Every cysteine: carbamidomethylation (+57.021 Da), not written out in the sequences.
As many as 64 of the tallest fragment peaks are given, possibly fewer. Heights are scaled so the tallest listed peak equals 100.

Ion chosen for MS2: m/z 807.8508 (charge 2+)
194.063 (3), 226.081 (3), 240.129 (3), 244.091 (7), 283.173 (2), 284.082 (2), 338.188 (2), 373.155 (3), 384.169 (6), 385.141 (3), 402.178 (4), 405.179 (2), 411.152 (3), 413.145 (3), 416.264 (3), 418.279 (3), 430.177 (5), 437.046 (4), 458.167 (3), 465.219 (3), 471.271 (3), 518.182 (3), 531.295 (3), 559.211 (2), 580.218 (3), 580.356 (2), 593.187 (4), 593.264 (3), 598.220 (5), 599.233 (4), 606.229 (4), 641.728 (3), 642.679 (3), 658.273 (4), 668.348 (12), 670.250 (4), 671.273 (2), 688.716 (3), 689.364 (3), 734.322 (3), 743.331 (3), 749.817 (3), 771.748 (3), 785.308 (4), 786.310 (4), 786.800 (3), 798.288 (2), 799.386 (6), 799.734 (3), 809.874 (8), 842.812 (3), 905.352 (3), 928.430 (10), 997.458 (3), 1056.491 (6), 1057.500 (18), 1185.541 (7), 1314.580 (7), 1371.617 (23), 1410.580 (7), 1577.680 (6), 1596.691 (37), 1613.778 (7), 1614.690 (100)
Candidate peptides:
1. ENWEGAEMHDVAAR | high
Mods: none | Calculated mass: 1613.6893 Da | Precursor mass error: -1.4 ppm | Intensity explained: 51% | Cleavages seen: 9 of 13 | Protein's organism: Caulobacter vibrioides | Precursor neutral mass: 1613.687 Da | Order not fixed by the main ion series: G5-A6, V11-R14
Ions assigned: 226.08 is b2-H2O, 244.09 is b2, 402.18 is a3, 413.15 is b3-NH3, 416.26 is y4, 430.18 is b3, 531.30 is y5, 559.21 is b4, 593.26 is y11++, 598.22 is b5-H2O, 668.35 is y6, 670.25 is b6-NH3, 734.32 is y13-H2O++, 743.33 is y13++, 799.39 is y7, 928.43 is y8, 1056.49 is y10, 1185.54 is y11, 1371.62 is y12, 1614.69 is precursor

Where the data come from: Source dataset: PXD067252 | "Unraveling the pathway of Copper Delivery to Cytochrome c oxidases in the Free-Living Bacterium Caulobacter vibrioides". Species of origin: Caulobacter vibrioides NA1000. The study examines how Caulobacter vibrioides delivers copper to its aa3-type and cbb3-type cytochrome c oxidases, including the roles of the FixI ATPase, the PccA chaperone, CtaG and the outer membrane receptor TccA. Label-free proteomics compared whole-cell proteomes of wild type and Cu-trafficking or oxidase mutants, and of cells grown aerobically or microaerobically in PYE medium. Experimental condition: strain: NA1000; material: whole cells. The peptides result from digestion with trypsin. Which instrument? timsTOF Pro.